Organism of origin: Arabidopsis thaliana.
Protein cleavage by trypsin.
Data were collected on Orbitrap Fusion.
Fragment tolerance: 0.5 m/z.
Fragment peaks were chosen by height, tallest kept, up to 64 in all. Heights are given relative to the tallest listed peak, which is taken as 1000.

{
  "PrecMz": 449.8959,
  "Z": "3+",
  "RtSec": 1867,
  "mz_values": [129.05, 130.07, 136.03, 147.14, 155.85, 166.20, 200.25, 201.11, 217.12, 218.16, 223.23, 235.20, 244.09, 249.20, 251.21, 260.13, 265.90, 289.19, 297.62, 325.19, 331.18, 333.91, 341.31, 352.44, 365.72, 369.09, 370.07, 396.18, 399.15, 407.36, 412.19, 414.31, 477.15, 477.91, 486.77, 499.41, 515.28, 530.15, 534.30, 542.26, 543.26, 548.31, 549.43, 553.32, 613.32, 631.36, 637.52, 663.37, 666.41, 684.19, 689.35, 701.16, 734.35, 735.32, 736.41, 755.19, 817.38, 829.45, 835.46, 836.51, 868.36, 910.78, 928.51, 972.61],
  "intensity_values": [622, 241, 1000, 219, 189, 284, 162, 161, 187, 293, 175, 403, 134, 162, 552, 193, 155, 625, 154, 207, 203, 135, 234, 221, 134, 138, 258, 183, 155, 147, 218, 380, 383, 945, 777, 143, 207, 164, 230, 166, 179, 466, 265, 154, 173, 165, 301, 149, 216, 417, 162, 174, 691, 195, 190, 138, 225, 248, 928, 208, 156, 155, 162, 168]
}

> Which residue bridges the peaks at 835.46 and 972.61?
Difference 137.15, in line with histidine (H) (residue mass 137.06).

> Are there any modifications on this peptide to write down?
No, there is none to report.

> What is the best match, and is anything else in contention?
VYLHTADAGMAAK
Chance of being right: 99%
Runners-up: none close

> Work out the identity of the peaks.
mz,ion
129.05,y1-H2O
136.03,Y immonium
147.14,y1
218.16,y2
235.20,a2
289.19,y3
477.15,y5
486.77,y10^2
543.26,y11^2
548.31,y6
663.37,y7
734.35,y8
735.32,y8 13C
835.46,y9
836.51,y9 13C
928.51,b9
972.61,y10